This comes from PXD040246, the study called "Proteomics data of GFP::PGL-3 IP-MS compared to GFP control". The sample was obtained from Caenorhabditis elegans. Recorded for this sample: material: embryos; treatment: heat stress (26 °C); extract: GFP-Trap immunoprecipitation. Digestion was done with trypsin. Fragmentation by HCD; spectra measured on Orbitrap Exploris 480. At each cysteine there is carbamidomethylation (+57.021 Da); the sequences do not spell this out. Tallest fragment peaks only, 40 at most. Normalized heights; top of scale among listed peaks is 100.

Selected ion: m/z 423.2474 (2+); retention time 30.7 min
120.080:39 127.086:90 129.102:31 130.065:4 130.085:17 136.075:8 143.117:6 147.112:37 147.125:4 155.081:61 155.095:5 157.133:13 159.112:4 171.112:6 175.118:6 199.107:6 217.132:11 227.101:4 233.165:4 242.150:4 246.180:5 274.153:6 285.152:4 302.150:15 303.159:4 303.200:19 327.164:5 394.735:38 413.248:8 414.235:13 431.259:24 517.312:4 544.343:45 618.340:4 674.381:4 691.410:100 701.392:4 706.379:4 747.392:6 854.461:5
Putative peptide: GPFLQGVK
How sure: 99%
Alternative assignments: n/a
Modifications: none | Calculated monoisotopic mass: 844.4807 Da | Protein: Cytoplasmic aconitate hydratase (aco-1, Q23500) | Position in protein: 784-791 | Species: Caenorhabditis elegans
Ion assignments: 120.08 is immonium F, 127.09 is a2, 129.10 is y1-H2O, 130.09 is y1-NH3, 147.11 is y1, 155.08 is b2, 242.15 is LQ internal, 246.18 is y2, 274.15 is a3, 285.15 is QGV internal, 302.15 is b3, 303.20 is y3, 394.74 is y7++, 413.25 is y4-H2O, 431.26 is y4, 544.34 is y5, 674.38 is y6-NH3, 691.41 is y6